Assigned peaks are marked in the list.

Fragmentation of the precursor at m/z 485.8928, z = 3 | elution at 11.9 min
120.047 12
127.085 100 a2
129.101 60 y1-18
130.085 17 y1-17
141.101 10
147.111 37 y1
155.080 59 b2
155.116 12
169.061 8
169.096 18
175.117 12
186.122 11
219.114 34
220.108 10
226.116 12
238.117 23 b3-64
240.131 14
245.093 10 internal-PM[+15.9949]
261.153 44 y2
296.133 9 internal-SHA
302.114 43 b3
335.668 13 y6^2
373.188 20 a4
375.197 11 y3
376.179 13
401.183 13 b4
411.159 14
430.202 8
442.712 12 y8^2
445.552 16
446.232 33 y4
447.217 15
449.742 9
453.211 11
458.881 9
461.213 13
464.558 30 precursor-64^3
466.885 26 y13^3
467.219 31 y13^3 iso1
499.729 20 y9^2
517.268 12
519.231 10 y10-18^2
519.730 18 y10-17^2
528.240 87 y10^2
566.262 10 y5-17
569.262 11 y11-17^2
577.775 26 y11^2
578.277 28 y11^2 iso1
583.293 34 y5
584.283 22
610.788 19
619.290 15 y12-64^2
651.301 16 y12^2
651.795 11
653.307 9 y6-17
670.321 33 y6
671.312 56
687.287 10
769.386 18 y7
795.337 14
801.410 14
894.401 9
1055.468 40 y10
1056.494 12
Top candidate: GPM[+15.9949]VGNN[+0.9840]VSHANNK
How sure: 0.75
Also possible: GPM[+15.9949]VGN[+0.9840]NVSHANNK 0.20
The fragments leave the site open.

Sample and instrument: Protease used: trypsin. Fragmentation by HCD; spectra measured on Orbitrap Exploris 480.